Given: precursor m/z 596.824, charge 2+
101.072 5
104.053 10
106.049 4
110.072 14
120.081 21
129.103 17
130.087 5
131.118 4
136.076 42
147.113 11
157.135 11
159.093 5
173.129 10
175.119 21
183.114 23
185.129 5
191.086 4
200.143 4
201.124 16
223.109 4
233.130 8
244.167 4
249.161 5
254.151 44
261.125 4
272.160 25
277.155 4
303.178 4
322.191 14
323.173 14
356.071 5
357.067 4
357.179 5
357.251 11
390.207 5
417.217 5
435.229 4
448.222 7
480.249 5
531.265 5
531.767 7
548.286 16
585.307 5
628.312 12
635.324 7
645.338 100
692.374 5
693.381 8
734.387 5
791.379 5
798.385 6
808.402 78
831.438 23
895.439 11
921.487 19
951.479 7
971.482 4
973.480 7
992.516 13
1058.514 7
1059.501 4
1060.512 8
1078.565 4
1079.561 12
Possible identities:
#1 LSAIYPPEFR | confident
Calculated monoisotopic mass: 1191.6288 Da
Matched intensity: 67%
Bond coverage: 8 of 9
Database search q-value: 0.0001
Organism: Saccharomyces cerevisiae
Measured neutral mass: 1191.633 Da
Labelled peaks: immonium F 120.08, immonium Y 136.08, internal AI-CO 157.14, a2 173.13, y1 175.12, b2-H2O 183.11, internal AI 185.13, b2 201.12, internal YP-CO 233.13, a3 244.17, internal IY-CO 249.16, b3-H2O 254.15, internal YP 261.13, b3 272.16, internal IY 277.16, y2 322.19, y5++ 323.17, y9-NH3++ 531.77, y4 548.29, y5-NH3 628.31, y5 645.34, y6-NH3 791.38, y6 808.40, y7 921.49, y8 992.52, y9 1079.56

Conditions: Taxon: Saccharomyces cerevisiae. Conditions of this sample: material: mitochondria; genotype: fmp40 deletion; method: Orbitrap Exploris 480, DDA positive mode. Protease: trypsin. MS2 fragmentation method: HCD.